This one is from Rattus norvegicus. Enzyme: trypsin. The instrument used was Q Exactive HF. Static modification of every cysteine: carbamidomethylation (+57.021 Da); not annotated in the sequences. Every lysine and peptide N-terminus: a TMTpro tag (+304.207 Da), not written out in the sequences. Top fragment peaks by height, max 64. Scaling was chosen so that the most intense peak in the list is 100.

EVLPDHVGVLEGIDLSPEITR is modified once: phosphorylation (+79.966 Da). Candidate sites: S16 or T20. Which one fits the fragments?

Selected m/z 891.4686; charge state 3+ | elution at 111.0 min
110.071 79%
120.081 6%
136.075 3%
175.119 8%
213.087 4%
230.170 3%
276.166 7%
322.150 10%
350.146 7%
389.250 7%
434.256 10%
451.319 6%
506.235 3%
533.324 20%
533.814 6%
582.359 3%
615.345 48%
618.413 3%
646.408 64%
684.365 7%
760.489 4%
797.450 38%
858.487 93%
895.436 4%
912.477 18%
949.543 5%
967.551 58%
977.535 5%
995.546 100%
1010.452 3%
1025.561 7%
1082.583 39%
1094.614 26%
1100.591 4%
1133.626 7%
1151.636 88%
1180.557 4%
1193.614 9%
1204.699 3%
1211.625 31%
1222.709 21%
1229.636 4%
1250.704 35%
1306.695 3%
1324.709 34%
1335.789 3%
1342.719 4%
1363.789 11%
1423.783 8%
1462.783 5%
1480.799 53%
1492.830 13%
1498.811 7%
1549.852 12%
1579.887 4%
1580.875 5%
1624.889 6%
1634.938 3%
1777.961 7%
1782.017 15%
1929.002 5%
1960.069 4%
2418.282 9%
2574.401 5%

There is a fit between y(2) at 276.166, y(3) at 389.250 and y(5) at 615.345 and S16, and none between y(2) at 276.166, y(3) at 389.250 and y(5) at 615.345 and T20. So it is S16: EVLPDHVGVLEGIDLS[+79.9663]PEITR.

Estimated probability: 99%
Fragment assignments: 110.071 is imm H; 175.119 is y(1); 213.087 is internal PD; 276.166 is y(2); 350.146 is internal PDH; 389.250 is y(3); 434.256 is b(1); 506.235 is internal PDHVG; 533.324 is b(2); 615.345 is y(5); 618.413 is a(3); 646.408 is b(3); 684.365 is y(6)-98; 797.450 is y(7)-98; 858.487 is b(5); 912.477 is y(8)-98; 967.551 is a(6); 977.535 is b(6)-18; 995.546 is b(6); 1010.452 is y(8); 1025.561 is y(9)-98; 1082.583 is y(10)-98; 1094.614 is b(7); 1133.626 is b(8)-18; 1151.636 is b(8); 1180.557 is y(10); 1211.625 is y(11)-98; 1222.709 is a(9); 1250.704 is b(9); 1324.709 is y(12)-98; 1335.789 is a(10); 1363.789 is b(10); 1423.783 is y(13)-98; 1480.799 is y(14)-98; 1492.830 is b(11); 1549.852 is b(12); 1777.961 is b(14); 1929.002 is y(18)-98; 1960.069 is b(16)-98